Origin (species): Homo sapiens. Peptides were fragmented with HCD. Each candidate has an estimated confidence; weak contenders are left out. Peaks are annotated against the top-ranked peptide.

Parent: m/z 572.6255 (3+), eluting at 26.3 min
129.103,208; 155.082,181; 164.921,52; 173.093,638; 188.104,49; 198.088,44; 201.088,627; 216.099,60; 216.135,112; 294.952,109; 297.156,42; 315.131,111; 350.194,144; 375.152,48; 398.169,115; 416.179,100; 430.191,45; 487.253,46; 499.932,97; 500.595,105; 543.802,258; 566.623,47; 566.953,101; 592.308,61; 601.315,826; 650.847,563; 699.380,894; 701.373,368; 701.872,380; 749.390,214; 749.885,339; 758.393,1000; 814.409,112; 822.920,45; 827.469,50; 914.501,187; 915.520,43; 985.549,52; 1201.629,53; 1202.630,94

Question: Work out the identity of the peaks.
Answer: int. PG 155.082, a2 173.093, int. NT-CO 188.104, int. NT-H2O 198.088, b2 201.088, int. NT 216.099, int. SK 216.135, b3 315.131, y6 2+ 350.194, int. DTAS 375.152, b4-H2O 398.169, b4 416.179, y10 2+ 543.802, prec-H2O 3+ 566.623, prec-NH3 3+ 566.953, y11-H2O 2+ 592.308, y11 2+ 601.315, y12 2+ 650.847, y6 699.380, y13 2+ 701.373, y13 2+ M+1 701.872, y14-H2O 2+ 749.390, y14-NH3 2+ 749.885, y14 2+ 758.393, y15-NH3 2+ 814.409, y15 2+ 822.920, y7 827.469, y8 914.501, y9 985.549, y11 1201.629

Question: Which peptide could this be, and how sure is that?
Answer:
#1 AENTVDTASKPGLQER (very strong)

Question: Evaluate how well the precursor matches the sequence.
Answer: The error is +3.5 ppm, given a calculated m/z of 572.6235.

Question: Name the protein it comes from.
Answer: Tubby-related protein 3 (TULP3, O75386), residues 112 to 127.